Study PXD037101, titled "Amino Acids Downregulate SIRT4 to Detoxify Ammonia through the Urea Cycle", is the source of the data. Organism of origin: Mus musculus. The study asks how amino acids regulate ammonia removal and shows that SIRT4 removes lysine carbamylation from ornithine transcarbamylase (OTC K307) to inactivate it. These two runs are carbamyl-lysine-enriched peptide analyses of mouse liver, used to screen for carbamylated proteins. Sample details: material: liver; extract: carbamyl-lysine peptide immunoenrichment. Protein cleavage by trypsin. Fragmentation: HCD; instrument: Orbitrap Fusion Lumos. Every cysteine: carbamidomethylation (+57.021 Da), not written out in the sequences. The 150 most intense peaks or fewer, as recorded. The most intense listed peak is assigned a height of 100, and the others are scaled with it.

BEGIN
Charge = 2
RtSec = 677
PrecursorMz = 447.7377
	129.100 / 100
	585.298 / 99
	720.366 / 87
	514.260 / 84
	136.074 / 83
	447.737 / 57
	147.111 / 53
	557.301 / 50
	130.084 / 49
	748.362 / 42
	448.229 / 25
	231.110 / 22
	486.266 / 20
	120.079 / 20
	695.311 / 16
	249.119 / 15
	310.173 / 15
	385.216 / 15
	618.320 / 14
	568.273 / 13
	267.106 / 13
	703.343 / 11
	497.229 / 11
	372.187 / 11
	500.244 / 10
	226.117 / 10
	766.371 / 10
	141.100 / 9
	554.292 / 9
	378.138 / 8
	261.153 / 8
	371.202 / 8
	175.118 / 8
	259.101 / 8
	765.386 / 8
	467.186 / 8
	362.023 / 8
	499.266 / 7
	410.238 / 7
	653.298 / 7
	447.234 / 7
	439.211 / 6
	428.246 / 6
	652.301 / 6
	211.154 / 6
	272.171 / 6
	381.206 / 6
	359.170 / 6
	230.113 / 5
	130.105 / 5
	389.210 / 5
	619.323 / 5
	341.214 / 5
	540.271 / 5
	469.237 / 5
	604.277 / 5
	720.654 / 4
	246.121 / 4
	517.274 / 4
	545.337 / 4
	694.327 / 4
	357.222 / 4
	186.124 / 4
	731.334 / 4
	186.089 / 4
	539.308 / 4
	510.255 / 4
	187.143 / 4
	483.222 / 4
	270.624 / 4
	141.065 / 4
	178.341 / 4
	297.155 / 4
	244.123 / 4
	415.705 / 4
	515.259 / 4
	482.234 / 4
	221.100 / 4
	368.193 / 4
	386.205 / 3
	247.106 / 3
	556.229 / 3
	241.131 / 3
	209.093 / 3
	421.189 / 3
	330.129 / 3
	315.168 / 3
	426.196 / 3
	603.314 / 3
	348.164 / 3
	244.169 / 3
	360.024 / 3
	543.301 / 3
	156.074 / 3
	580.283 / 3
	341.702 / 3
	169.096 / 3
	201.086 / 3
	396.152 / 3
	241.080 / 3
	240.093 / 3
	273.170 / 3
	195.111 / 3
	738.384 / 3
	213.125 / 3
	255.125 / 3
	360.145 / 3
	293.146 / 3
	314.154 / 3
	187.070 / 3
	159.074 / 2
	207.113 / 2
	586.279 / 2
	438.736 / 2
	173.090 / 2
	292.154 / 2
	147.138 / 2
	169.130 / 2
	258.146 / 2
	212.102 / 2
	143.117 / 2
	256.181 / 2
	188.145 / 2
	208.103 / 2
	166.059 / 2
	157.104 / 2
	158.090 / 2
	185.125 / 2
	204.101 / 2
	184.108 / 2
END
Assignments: 129.100 is y1-H2O; 585.298 is b5; 720.366 is y6-H2O; 514.260 is b4; 136.074 is immonium Y; 447.737 is prec 2+; 147.111 is y1; 557.301 is a5; 130.084 is y1-NH3; 748.362 is b6; 486.266 is a4; 249.119 is b4-NH3 2+; 310.173 is y2; 385.216 is b3; 568.273 is b5-NH3; 497.229 is b4-NH3; 381.206 is y3; 130.105 is y1-H2O isotope; 357.222 is a3; 731.334 is b6-NH3; 510.255 is y4; 515.259 is b4 isotope; 368.193 is b3-NH3; 330.129 is int. EEA; 201.086 is int. EA; 293.146 is b5 2+; 438.736 is prec-H2O 2+; 173.090 is int. EA-CO
Top hit: RVEEAYK (fairly confident)
Mods: none
Molecular formula: C39H63N11O13
Calculated monoisotopic mass: 893.4607 Da
Bond coverage: 4 of 6
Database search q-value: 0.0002
Protein's organism: Mus musculus
Measured neutral mass: 893.461 Da
Residues the ladder does not order: R1-E3